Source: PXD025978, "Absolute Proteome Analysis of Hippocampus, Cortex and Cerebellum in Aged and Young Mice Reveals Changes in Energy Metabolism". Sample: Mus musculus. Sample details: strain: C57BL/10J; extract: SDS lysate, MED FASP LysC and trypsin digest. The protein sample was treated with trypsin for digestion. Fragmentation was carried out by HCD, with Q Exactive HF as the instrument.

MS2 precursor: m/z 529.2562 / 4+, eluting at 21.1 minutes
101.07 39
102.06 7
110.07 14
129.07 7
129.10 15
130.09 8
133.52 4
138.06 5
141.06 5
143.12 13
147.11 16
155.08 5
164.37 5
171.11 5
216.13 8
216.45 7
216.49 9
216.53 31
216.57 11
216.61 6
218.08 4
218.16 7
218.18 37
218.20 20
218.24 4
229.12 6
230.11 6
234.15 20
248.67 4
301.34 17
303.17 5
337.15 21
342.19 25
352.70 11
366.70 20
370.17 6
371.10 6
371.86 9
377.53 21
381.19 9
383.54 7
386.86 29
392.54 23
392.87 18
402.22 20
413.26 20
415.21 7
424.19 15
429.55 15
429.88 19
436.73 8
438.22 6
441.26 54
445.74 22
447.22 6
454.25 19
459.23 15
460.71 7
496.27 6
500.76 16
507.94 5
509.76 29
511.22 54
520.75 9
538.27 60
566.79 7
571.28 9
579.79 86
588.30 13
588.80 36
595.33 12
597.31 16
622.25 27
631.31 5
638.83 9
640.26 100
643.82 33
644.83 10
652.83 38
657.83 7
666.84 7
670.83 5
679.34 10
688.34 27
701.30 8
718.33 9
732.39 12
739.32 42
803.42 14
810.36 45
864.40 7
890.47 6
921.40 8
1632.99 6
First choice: RGQVPGHASQGTQAVESSCSK
Confidence: confident
Precursor mass error: -0.6 ppm
Explained intensity: 68%
Backbone bonds with an ion: 17 of 20
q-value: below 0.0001
Order not fixed by the main ion series: R1-Q3, P5-G6
Fragment assignments: {"y1": 147.11, "y2": 234.15, "y3": 337.15, "y4": 424.19, "y5": 511.22, "y6": 640.26, "y7": 739.32, "y7 2+": 370.17, "y8": 810.36, "b3": 342.19, "b4": 441.26, "b6": 595.33, "b7": 732.39, "b7 2+": 366.70, "b8": 803.42, "b8 2+": 402.22, "b9": 890.47, "b9 2+": 445.74, "b10 2+": 509.76, "b11 2+": 538.27, "b12 2+": 588.80, "b12 3+": 392.87, "b13 2+": 652.83, "b14 2+": 688.34, "b14 3+": 459.23, "y1-H2O": 129.10, "y1-NH3": 130.09, "y2-H2O": 216.13, "y6-H2O": 622.25, "y9-NH3": 921.40, "y9-H2O 2+": 460.71, "b9-H2O 2+": 436.73, "b10-H2O 2+": 500.76, "b12-H2O 2+": 579.79, "b13-H2O 2+": 643.82, "b14-H2O 2+": 679.34, "a4": 413.26, "internal AV-CO": 143.12, "internal PG": 155.08, "internal AV": 171.11, "internal VE": 229.12, "internal TQ": 230.11, "Imm-Q": 101.07, "Imm-E": 102.06, "Imm-H": 110.07}